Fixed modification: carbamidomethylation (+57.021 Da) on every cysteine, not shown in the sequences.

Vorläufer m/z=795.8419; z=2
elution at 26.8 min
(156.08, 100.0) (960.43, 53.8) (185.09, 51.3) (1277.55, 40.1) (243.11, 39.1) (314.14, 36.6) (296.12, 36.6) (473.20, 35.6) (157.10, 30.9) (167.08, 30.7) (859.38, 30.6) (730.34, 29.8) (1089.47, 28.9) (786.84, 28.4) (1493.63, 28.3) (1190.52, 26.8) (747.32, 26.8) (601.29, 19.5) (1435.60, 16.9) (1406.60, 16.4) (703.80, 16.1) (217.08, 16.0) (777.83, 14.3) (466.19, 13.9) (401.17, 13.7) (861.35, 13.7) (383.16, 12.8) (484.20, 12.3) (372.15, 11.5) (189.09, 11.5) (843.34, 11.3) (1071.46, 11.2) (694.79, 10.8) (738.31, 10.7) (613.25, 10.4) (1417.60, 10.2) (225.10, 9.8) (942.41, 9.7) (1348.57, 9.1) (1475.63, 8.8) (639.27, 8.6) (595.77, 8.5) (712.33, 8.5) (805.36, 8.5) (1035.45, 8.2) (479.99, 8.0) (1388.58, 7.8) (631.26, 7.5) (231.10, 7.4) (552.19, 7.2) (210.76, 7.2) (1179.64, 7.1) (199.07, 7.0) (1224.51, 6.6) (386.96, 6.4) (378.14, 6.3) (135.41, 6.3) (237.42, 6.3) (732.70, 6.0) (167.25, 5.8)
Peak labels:
| m/z | ion |
|---|---|
| 156.08 | y1 |
| 960.43 | y8 |
| 185.09 | b2 |
| 1277.55 | y11 |
| 243.11 | y2 |
| 314.14 | b3 |
| 296.12 | b3-H2O |
| 473.20 | y4 |
| 157.10 | a2 |
| 167.08 | b2-H2O |
| 859.38 | y7 |
| 730.34 | y6 |
| 1089.47 | y9 |
| 786.84 | precursor-H2O++ |
| 1493.63 | y13 |
| 1190.52 | y10 |
| 747.32 | y13++ |
| 601.29 | y5 |
| 1435.60 | b13 |
| 1406.60 | y12 |
| 703.80 | y12++ |
| 217.08 | int(SE) |
| 401.17 | b4 |
| 861.35 | b8 |
| 383.16 | b4-H2O |
| 484.20 | b5-H2O |
| 372.15 | y3 |
| 189.09 | int(ST) |
| 843.34 | b8-H2O |
| 1071.46 | y9-H2O |
| 694.79 | y12-H2O++ |
| 738.31 | y13-H2O++ |
| 613.25 | b6-H2O |
| 1417.60 | b13-H2O |
| 225.10 | y2-H2O |
| 942.41 | y8-H2O |
| 1348.57 | b12 |
| 1475.63 | y13-H2O |
| 639.27 | y11++ |
| 595.77 | y10++ |
| 712.33 | y6-H2O |
| 1388.58 | y12-H2O |
| 631.26 | b6 |
| 231.10 | int(TE) |
| 199.07 | int(SE-H2O) |
Matches: {"PSESTETEEKTESH": "confident"}
Mass error: -0.0 ppm; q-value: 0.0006; Protein's organism: Trichoplusia ni; Measured neutral mass: 1589.669 Da

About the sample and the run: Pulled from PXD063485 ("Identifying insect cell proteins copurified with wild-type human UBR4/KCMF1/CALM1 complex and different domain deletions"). Sampled organism(s): Trichoplusia ni. Recorded for this sample: strain: High Five cells; material: purified recombinant human UBR4/KCMF1/CALM1 complex with copurified insect proteins; extract: HisTrap affinity and size-exclusion purification. Digestion protease: Asp-N. The mass spectrometer used was Orbitrap Exploris 480, with HCD as the fragmentation method.